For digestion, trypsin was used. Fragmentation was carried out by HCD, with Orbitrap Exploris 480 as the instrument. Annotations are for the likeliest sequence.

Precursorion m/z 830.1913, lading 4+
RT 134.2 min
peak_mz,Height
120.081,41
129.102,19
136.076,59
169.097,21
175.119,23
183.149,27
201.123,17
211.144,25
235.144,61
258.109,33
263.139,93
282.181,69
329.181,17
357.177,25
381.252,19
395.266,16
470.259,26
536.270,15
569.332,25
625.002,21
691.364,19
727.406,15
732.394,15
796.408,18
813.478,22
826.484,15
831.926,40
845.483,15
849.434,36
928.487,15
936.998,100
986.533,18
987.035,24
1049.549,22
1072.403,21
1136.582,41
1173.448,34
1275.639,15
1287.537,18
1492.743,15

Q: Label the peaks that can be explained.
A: 175.119 y_1 +R; 691.364 y_5; 849.434 y_7 +SA; 1049.549 y_9 +SI; 1136.582 y_10 +S; 1492.743 y_13 +ENL; 796.408 y_14(2+) +V; 831.926 y_15(2+) +A; 936.998 y_17(2+) +PL; 625.002 y_17(3+); 986.533 y_18(2+) +V; 258.109 b_3 +AAD; 357.177 b_4 +V; 470.259 b_5 +L; 569.332 b_6 +V; 732.394 b_7 +Y; 845.483 b_8 +L; 928.487 y_17-17(2+); 329.181 a_4; 183.149 internal PL-28; 201.123 internal TV; 211.144 internal PL; 235.144 internal VY-28; 263.139 internal VY; 282.181 internal PLA; 381.252 internal VPLA; 136.076 imm Y; 987.035 y_18(2+) iso1

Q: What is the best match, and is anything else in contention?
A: AADVLVYLADDTVVPLAVENLSSISAHELHR
Assignment confidence: 0.99

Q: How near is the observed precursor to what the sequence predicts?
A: The expected m/z is 830.1899, making the error +1.7 ppm.

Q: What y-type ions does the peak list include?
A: y1, y5, y7, y9, y10, y13, y14, y15, y17 and y18.

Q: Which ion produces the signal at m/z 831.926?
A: The ion at m/z 831.926 is y_15(2+), corresponding to the last 15 residues (AVENLSSISAHELHR), charge 2+.